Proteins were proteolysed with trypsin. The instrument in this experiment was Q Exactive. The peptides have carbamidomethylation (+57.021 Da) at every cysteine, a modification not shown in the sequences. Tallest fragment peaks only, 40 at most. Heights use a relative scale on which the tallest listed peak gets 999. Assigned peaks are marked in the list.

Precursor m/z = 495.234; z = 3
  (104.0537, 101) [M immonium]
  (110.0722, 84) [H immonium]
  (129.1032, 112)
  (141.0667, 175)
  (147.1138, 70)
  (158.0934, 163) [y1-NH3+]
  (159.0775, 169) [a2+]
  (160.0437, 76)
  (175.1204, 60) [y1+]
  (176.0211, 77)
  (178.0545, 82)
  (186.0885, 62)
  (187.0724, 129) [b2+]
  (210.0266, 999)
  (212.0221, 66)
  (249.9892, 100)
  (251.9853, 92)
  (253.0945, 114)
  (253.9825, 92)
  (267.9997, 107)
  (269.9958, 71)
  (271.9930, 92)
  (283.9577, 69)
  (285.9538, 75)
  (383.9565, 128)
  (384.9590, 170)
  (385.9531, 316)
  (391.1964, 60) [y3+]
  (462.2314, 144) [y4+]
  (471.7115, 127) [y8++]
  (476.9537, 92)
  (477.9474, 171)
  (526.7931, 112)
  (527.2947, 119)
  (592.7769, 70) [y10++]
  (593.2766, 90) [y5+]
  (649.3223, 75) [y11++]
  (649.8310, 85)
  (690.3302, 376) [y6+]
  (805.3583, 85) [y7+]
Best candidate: GEILEHDPMASER
Confidence: very strong
PTMs: none
Molecular formula: C61H98N18O23S
Intensity explained: 32%
Backbone bonds with an ion: 9 of 12